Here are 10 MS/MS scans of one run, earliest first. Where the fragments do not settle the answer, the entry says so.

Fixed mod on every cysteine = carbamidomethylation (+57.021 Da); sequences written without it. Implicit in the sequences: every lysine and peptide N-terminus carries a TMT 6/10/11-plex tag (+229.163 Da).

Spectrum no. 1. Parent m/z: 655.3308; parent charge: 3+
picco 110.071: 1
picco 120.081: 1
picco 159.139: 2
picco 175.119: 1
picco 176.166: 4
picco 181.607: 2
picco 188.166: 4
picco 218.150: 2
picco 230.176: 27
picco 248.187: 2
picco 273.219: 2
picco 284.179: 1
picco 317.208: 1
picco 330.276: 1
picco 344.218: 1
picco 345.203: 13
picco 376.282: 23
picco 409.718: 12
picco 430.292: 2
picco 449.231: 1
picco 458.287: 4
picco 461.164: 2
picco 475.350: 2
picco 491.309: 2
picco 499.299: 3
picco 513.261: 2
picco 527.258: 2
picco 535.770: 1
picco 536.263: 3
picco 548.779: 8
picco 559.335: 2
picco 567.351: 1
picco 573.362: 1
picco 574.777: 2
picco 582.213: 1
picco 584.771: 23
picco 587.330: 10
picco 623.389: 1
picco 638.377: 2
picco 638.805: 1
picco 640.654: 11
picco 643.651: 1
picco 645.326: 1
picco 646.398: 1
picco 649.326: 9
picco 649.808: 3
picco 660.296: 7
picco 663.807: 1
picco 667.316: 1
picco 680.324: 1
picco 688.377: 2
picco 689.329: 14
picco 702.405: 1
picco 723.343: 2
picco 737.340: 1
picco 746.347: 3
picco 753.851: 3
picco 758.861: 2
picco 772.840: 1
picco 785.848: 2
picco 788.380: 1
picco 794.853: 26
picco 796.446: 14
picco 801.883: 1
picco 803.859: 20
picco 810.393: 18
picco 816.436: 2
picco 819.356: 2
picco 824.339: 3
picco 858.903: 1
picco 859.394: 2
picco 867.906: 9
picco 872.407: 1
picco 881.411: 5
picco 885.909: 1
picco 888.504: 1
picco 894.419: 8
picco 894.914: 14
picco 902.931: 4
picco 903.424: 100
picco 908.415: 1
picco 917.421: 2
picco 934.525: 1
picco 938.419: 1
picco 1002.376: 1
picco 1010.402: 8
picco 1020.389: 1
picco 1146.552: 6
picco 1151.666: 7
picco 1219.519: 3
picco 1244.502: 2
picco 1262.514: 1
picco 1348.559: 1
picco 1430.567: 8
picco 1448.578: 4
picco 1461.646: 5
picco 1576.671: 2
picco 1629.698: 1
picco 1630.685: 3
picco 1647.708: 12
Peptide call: DLETQSQDGTFDK plus a sodium ion in place of a proton (+21.982 Da), site not determined (90%)
Interpreted peaks: y1 at 376.282 | y2 at 491.309 | y3 at 638.377 | y5 at 796.446 | y8++ at 574.777 | y9++ at 638.805 | y10++ at 689.329 | y11++ at 753.851 | y12++ at 810.393 | b1 at 345.203 | b2 at 458.287 | b3 at 587.330 | b4 at 688.377 | b5 at 816.436 | y10-H2O++ at 680.324 | y12-NH3++ at 801.883 | a1 at 317.208 | a2 at 430.292 | a3 at 559.335 | p-H2O+++ at 649.326 | imm. F at 120.081

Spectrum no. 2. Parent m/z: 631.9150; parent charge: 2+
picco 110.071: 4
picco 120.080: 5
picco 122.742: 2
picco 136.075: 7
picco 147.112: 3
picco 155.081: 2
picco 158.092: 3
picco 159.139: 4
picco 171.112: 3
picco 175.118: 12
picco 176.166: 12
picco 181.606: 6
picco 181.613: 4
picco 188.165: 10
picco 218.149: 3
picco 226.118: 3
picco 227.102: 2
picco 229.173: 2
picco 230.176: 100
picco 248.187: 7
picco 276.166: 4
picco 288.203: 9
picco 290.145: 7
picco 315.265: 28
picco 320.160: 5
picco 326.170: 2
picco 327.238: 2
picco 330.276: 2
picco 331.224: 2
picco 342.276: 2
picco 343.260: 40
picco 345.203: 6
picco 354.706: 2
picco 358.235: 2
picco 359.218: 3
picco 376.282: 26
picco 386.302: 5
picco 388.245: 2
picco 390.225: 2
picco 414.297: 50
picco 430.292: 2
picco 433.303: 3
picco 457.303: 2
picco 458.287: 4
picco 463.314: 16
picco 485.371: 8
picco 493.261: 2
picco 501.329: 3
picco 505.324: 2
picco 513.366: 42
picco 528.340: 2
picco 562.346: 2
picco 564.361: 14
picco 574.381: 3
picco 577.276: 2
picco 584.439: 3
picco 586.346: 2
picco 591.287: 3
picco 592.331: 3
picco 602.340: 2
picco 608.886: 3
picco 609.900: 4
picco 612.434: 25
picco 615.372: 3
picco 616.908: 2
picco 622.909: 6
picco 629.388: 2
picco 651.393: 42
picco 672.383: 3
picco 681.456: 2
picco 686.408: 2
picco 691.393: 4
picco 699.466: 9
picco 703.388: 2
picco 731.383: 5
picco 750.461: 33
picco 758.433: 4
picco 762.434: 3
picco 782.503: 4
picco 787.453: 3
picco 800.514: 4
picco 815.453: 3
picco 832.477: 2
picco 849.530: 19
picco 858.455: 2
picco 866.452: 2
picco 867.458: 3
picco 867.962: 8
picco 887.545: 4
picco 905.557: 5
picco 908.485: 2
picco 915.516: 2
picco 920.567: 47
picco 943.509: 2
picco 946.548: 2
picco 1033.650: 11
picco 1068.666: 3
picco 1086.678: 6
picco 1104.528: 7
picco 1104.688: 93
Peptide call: IAVVSTSK (99%)
Interpreted peaks: y1 at 376.282 | y2 at 463.314 | y3 at 564.361 | y4 at 651.393 | y5 at 750.461 | y6 at 849.530 | y7 at 920.567 | b1 at 343.260 | b2 at 414.297 | b3 at 513.366 | b4 at 612.434 | b5 at 699.466 | b6 at 800.514 | b7 at 887.545 | b5-H2O at 681.456 | b6-H2O at 782.503 | a1 at 315.265 | a2 at 386.302 | a3 at 485.371 | a4 at 584.439 | p-H2O++ at 622.909

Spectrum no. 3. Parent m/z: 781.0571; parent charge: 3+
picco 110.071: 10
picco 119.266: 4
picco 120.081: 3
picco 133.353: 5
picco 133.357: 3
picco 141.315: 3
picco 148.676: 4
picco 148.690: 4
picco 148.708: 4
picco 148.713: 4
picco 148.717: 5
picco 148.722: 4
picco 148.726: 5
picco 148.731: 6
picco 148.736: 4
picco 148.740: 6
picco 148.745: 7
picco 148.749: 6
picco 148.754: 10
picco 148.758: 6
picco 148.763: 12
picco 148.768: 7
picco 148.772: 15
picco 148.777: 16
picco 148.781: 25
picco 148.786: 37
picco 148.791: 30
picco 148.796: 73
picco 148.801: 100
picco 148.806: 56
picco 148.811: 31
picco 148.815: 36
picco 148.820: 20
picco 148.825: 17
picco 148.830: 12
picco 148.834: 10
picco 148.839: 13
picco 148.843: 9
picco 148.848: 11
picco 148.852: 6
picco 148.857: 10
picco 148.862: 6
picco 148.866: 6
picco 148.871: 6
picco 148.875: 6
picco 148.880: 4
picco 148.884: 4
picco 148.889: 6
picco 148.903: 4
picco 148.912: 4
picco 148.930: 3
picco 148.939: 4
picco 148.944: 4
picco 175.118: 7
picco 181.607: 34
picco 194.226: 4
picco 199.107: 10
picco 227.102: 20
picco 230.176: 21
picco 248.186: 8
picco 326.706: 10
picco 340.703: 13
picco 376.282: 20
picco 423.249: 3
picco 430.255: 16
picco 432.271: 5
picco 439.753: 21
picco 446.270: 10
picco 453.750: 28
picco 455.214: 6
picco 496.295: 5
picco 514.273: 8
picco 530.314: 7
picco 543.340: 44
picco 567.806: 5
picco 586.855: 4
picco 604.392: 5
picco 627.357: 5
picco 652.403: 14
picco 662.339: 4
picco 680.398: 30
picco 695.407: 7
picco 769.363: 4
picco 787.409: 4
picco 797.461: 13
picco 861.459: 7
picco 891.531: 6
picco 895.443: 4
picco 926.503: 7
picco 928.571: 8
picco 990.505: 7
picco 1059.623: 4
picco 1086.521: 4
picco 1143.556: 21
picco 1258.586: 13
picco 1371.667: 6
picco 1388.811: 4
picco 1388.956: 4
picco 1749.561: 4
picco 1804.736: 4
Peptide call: EALHPEIDGCEGILNAM(ox)AR (70%)
Interpreted peaks: y1 at 175.118 | y8 at 861.459 | y9 at 990.505 | b2 at 430.255 | b3 at 543.340 | b4 at 680.398 | b4++ at 340.703 | b6++ at 453.750 | b8++ at 567.806 | b12++ at 769.363 | y5-CH4SO at 514.273 | y6-CH4SO at 627.357 | y7-NH3 at 787.409 | y8-CH4SO at 797.461 | y11-CH4SO at 1143.556 | y12-CH4SO at 1258.586 | y13-CH4SO at 1371.667 | a4 at 652.403 | imm. H at 110.071

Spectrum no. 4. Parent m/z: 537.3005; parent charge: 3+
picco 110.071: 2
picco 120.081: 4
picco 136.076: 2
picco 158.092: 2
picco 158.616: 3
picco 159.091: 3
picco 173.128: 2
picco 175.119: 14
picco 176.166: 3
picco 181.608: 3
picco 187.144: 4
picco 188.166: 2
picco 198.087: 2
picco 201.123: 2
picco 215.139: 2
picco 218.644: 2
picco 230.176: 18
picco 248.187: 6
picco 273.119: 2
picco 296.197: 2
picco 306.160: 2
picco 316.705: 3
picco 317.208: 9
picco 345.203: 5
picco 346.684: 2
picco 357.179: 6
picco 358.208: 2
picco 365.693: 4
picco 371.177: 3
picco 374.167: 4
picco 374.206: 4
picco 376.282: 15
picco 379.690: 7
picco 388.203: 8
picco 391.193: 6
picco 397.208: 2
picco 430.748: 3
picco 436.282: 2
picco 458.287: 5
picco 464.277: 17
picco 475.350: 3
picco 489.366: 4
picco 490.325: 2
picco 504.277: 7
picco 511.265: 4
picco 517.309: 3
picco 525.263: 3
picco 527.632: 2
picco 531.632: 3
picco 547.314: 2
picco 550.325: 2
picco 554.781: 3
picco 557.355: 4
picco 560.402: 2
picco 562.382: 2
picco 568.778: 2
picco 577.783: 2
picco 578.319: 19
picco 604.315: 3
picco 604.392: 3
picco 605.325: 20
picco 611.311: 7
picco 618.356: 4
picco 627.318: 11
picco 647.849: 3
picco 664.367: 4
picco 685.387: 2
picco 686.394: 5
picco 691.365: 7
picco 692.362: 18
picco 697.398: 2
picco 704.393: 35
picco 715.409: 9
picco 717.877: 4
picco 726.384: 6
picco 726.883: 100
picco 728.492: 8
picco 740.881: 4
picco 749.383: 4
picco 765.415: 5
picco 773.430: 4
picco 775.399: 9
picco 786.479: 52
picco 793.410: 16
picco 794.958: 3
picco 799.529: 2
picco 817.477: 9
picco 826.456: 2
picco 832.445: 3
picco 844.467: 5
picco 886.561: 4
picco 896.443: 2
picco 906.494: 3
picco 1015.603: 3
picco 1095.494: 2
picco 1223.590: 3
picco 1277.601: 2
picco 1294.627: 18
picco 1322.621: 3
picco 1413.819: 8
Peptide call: SFNNTIVTITDR (99%)
Interpreted peaks: y1 at 175.119 | y3 at 391.193 | y4 at 504.277 | y5 at 605.325 | y6 at 704.393 | y7 at 817.477 | b1 at 317.208 | b2 at 464.277 | b3 at 578.319 | b4 at 692.362 | b5 at 793.410 | b6 at 906.494 | y1-NH3 at 158.092 | y2-NH3 at 273.119 | y3-NH3 at 374.167 | y6-H2O at 686.394 | b5-H2O at 775.399 | a2 at 436.282 | a3 at 550.325 | a4 at 664.367 | a5 at 765.415 | imm. F at 120.081

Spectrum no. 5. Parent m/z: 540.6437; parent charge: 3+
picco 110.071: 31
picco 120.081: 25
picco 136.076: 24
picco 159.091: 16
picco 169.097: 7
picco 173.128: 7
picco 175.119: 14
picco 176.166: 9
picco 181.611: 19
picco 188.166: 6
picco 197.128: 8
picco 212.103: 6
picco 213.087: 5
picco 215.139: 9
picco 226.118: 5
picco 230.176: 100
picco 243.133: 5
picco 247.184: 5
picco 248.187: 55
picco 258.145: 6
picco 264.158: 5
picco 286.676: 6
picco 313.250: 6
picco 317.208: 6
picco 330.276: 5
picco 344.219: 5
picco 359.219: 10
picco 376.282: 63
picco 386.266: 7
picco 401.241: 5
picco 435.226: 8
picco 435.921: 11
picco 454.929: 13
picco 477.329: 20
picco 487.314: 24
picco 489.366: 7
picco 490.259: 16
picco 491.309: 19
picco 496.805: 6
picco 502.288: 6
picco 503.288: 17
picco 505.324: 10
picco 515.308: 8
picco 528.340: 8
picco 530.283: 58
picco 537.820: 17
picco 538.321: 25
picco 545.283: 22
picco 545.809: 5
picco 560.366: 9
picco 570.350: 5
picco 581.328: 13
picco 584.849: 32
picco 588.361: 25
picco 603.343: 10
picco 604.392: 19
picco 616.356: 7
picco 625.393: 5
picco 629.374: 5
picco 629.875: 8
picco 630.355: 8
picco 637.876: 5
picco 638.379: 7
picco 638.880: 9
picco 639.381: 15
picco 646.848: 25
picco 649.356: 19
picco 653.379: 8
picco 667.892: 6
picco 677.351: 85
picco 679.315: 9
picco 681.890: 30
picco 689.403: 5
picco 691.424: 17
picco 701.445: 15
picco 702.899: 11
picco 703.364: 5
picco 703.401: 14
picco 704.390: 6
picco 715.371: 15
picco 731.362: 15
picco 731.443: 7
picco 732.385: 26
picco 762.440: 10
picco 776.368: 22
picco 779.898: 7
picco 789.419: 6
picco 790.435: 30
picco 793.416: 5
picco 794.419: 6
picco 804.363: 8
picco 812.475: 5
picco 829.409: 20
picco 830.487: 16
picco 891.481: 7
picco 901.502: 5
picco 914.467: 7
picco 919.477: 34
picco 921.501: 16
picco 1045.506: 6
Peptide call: NGEFIEIT(-h2o)EK (80%) / NGEFIEITE(-h2o)K (10%)
The doubt is over which residue is modified.
Interpreted peaks, assuming the first: y1 at 376.282 | y2 at 505.324 | y3 at 588.361 | y4 at 701.445 | y5 at 830.487 | b1 at 344.219 | b2 at 401.241 | b3 at 530.283 | b4 at 677.351 | b5 at 790.435 | b6 at 919.477 | y2-H2O at 487.314 | y3-H2O at 570.350 | y5-H2O at 812.475 | y9-NH3++ at 630.355 | a3 at 502.288 | a4 at 649.356 | a5 at 762.440 | a6 at 891.481 | FIEI internal at 503.288 | imm. F at 120.081

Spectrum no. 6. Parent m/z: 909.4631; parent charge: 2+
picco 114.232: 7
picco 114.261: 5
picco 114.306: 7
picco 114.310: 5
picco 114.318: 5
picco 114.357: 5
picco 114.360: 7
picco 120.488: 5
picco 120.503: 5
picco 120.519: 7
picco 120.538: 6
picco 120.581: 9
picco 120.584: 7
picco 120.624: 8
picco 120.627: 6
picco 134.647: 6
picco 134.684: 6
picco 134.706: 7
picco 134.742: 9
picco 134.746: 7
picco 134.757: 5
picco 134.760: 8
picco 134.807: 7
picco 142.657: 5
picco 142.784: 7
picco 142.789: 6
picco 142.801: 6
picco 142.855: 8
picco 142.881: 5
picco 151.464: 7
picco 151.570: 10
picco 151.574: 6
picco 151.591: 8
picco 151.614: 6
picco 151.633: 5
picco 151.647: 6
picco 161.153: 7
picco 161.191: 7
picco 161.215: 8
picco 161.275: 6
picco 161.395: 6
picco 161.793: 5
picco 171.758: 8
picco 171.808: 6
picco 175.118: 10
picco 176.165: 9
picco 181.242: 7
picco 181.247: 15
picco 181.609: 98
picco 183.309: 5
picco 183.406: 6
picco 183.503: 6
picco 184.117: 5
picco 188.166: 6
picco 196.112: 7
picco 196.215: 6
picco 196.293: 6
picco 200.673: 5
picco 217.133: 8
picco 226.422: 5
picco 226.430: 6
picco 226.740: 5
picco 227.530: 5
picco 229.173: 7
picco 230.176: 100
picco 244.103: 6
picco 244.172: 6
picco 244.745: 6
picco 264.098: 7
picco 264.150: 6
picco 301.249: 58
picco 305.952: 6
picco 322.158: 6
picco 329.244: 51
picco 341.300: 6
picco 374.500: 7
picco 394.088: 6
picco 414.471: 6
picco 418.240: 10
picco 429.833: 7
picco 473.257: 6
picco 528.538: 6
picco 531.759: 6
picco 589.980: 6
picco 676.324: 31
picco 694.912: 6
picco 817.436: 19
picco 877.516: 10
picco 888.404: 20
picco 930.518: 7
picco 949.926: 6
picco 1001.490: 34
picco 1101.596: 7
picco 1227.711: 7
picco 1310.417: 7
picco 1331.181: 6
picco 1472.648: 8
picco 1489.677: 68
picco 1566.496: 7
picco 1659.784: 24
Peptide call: VPFEDLPDEEVGSR (80%)
Interpreted peaks: y1 at 175.118 | y4 at 418.240 | y6 at 676.324 | y8 at 888.404 | y9 at 1001.490 | y13 at 1489.677 | b5 at 817.436 | b6 at 930.518 | y13-NH3 at 1472.648

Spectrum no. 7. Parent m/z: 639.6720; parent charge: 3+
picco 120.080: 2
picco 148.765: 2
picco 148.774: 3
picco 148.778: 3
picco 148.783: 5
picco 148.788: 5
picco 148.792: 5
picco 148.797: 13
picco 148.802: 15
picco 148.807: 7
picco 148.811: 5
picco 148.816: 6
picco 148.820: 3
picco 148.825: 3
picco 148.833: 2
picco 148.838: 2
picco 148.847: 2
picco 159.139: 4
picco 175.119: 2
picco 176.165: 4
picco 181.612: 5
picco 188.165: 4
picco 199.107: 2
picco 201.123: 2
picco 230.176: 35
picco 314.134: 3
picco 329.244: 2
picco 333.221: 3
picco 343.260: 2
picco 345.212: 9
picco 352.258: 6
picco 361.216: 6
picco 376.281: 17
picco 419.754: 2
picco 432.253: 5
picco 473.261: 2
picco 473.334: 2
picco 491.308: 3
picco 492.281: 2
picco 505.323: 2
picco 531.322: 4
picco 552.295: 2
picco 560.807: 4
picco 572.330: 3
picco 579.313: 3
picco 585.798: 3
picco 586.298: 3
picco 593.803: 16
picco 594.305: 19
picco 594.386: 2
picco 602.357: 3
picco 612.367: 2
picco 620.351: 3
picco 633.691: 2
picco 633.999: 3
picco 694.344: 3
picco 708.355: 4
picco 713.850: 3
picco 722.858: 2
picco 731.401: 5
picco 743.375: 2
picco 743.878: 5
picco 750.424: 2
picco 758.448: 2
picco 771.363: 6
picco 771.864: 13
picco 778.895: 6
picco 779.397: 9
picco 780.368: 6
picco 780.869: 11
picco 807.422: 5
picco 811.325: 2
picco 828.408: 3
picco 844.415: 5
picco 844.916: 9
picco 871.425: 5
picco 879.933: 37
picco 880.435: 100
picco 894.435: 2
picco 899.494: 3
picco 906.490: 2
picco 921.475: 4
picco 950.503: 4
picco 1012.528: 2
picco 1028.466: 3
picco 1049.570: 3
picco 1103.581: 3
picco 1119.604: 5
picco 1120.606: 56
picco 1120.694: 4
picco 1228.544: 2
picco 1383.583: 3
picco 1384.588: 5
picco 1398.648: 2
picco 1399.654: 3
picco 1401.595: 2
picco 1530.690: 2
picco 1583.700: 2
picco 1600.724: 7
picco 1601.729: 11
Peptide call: unidentified

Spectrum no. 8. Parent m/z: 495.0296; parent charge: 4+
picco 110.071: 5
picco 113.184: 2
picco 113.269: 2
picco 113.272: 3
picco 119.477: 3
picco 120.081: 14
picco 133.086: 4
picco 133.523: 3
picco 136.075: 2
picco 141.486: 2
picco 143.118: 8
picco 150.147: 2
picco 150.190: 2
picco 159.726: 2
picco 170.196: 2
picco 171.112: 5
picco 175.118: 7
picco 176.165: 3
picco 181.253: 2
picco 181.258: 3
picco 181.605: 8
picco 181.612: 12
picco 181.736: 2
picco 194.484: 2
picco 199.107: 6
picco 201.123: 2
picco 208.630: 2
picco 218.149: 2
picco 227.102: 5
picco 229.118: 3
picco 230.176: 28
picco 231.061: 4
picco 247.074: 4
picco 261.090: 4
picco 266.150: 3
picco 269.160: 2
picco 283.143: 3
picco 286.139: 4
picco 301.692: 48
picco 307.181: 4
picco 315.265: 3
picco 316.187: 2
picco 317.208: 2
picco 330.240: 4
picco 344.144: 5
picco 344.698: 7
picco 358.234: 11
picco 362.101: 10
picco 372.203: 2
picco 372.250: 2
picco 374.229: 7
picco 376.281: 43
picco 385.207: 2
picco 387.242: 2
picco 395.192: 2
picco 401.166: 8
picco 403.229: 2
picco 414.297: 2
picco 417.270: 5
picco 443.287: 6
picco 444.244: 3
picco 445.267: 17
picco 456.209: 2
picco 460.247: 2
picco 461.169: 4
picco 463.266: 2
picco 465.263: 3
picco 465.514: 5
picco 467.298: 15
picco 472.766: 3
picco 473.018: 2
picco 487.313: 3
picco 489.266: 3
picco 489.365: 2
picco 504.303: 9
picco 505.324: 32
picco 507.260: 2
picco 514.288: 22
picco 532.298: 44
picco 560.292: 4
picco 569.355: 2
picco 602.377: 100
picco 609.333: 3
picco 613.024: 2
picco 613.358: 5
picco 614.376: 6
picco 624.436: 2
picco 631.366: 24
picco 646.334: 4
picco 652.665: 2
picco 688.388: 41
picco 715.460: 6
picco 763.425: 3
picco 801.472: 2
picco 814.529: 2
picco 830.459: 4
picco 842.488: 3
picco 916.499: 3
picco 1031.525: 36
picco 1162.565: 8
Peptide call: SGASVGIDDMVIPEK at M+1 (99%)
Interpreted peaks: y1 at 376.281 | y2 at 505.324 | y3 at 602.377 | y3++ at 301.692 | y4 at 715.460 | y4++ at 358.234 | y5 at 814.529 | y14++ at 830.459 | b1 at 317.208 | b2 at 374.229 | b3 at 445.267 | b4 at 532.298 | b5 at 631.366 | b6 at 688.388 | b7 at 801.472 | b8 at 916.499 | b9 at 1031.525 | b10 at 1162.565 | y2-H2O at 487.313 | b4-H2O at 514.288 | b5-H2O at 613.358 | a3 at 417.270 | a4 at 504.303 | GI-CO internal at 143.118 | GI internal at 171.112 | DD internal at 231.061

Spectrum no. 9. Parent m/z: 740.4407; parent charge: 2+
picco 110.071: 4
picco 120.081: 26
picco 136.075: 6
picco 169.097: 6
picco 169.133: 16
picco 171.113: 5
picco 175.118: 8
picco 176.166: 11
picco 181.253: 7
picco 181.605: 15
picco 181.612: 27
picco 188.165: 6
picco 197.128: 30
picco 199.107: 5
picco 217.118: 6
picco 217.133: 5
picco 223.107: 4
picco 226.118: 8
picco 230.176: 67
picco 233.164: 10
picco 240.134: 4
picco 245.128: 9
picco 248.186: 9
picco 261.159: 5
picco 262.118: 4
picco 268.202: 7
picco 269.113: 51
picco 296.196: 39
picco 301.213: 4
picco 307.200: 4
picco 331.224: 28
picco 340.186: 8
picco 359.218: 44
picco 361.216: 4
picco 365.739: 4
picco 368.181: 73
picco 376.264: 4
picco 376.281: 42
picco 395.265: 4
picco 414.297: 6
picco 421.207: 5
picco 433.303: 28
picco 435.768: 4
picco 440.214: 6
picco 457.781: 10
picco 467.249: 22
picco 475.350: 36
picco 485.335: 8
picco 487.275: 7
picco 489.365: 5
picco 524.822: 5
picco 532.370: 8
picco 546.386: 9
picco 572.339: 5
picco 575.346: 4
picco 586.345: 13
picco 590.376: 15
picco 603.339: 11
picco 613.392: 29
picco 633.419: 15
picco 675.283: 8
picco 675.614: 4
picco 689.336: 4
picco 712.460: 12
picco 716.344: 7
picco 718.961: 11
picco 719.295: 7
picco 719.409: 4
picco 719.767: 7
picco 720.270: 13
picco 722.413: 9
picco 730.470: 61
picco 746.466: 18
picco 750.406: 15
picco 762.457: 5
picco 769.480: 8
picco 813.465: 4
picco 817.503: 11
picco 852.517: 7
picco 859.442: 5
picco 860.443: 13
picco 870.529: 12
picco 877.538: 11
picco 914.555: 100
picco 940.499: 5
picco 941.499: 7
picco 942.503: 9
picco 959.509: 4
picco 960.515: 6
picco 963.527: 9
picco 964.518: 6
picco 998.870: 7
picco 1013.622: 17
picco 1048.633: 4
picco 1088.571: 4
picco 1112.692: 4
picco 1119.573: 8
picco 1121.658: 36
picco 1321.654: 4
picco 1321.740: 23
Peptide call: EPFFPSGLK (99%)
Interpreted peaks: y1 at 376.281 | y2 at 489.365 | y3 at 546.386 | y4 at 633.419 | y5 at 730.470 | y5++ at 365.739 | y6 at 877.538 | y8 at 1121.658 | b1 at 359.218 | b3 at 603.339 | b4 at 750.406 | y5-H2O at 712.460 | a1 at 331.224 | a3 at 575.346 | a4 at 722.413 | imm. F at 120.081

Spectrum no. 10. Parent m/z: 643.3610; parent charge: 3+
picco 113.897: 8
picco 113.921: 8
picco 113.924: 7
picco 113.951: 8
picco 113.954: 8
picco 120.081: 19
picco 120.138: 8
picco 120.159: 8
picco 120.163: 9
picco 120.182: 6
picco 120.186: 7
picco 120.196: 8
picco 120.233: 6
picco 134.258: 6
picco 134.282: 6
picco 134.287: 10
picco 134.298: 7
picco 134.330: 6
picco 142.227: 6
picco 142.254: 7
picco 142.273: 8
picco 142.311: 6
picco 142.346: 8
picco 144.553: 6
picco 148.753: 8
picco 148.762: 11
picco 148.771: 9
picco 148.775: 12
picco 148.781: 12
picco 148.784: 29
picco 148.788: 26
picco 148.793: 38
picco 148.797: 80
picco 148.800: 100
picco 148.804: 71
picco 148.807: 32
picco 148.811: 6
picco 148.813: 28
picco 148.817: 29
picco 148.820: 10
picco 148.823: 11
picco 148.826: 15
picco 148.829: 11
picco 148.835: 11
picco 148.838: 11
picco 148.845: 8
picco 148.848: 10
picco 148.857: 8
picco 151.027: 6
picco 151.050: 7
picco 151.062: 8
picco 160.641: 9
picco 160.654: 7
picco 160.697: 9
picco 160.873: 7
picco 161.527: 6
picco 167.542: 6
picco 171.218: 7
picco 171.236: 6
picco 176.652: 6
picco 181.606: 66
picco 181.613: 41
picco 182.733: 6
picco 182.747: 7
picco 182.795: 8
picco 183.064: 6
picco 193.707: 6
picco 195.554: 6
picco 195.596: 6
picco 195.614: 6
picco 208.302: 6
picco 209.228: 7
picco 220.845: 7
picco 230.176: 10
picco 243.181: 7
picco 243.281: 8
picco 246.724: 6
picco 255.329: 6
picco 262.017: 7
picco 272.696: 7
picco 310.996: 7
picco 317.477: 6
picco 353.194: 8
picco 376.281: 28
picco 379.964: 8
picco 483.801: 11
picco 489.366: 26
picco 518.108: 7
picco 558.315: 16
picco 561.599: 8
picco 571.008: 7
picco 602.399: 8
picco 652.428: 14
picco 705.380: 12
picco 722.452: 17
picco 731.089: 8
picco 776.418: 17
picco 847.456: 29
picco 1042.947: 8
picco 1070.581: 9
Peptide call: AEQFAALSDNYLK (90%)
Interpreted peaks: y1 at 376.281 | y2 at 489.366 | y3 at 652.428 | b3 at 558.315 | b4 at 705.380 | b5 at 776.418 | b6 at 847.456 | imm. F at 120.081

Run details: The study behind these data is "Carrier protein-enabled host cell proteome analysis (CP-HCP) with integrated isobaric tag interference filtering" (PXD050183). The sample comes from Escherichia coli. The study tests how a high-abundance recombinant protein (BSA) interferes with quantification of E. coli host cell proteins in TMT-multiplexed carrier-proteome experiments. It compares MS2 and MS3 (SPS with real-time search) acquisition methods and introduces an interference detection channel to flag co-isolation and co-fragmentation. Experimental condition: strain: DH5-alpha; material: cell lysate digest; medium: LB broth. Proteolysis was carried out with trypsin. Fragmentation by HCD; spectra measured on Orbitrap Fusion.